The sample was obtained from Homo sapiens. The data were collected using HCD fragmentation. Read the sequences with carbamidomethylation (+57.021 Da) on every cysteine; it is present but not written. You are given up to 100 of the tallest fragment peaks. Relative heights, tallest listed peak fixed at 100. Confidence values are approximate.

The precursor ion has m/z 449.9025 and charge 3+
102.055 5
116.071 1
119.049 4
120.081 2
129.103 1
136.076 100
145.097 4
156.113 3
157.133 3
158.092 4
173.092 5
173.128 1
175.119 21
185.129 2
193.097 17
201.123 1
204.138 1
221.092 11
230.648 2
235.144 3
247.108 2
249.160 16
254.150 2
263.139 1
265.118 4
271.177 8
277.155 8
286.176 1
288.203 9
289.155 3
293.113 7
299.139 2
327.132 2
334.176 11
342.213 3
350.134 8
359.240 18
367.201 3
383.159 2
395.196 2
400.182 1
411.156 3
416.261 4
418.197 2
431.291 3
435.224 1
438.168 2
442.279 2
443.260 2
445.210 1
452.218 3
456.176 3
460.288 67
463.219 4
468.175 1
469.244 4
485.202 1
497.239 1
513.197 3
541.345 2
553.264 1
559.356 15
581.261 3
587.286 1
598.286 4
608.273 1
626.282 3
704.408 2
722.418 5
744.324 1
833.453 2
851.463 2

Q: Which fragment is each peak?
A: 102.06 is imm E | 136.08 is imm Y | 145.10 is TA-CO internal | 157.13 is AI-CO internal | 158.09 is y1-NH3 | 173.09 is TA internal | 173.13 is VT-CO internal | 175.12 is y1 | 185.13 is AI internal | 193.10 is GY-CO internal | 201.12 is VT internal | 221.09 is GY internal | 230.65 is y4²⁺ | 235.14 is YV-CO internal | 249.16 is a2 | 263.14 is YV internal | 265.12 is YE-CO internal | 271.18 is y2-NH3 | 277.16 is b2 | 286.18 is TAI internal | 288.20 is y2 | 293.11 is YE internal | 334.18 is b3 | 342.21 is y3-NH3 | 350.13 is GYE internal | 359.24 is y3 | 435.22 is YVTA internal | 438.17 is YEY-H2O internal | 442.28 is y4-H2O | 443.26 is y4-NH3 | 456.18 is YEY internal | 460.29 is y4 | 463.22 is LGYE internal | 469.24 is a4 | 497.24 is b4 | 513.20 is GYEY internal | 541.35 is y5-H2O | 559.36 is y5 | 598.29 is a5 | 608.27 is b5-H2O | 626.28 is b5 | 704.41 is y6-H2O | 722.42 is y6 | 833.45 is y7-H2O | 851.46 is y7

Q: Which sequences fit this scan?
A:
1. YLGYEYVTAIR - 0.99

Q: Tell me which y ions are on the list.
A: y1, y2, y3, y4, y5, y6 and y7.

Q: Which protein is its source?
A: Serotransferrin (TF, P02787), residues 333 to 343.